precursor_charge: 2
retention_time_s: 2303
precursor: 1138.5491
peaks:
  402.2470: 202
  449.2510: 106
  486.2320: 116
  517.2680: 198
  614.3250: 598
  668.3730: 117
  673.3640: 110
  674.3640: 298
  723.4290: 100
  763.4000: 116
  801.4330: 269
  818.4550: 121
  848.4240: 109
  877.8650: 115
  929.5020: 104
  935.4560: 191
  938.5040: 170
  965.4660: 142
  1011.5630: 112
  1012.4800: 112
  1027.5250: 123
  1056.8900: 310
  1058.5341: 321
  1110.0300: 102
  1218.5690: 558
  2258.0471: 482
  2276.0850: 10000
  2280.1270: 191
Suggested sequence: FGGAQLVQQEPDASSFPN(+0.98)GGIR
Confidence: 0.90
Chemical formula: C99H150N28O34; Intensity explained: 82%; Bond coverage: 9 of 21; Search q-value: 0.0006; Stretches of unproven order: F1-V7, P11-A13, S15-F16, G19-R22
Peaks accounted for: 402.2470 y4, 517.2680 y5, 614.3250 y6, 673.3640 b7, 801.4330 b8, 848.4240 y8, 929.5020 b9, 935.4560 y9, 1058.5341 b10, 1218.5690 y12, 2276.0850 prec

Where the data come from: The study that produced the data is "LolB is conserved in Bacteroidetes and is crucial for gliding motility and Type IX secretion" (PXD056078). Sample organism: Flavobacterium johnsoniae. The digesting enzyme was trypsin. Spectrometer: timsTOF Pro.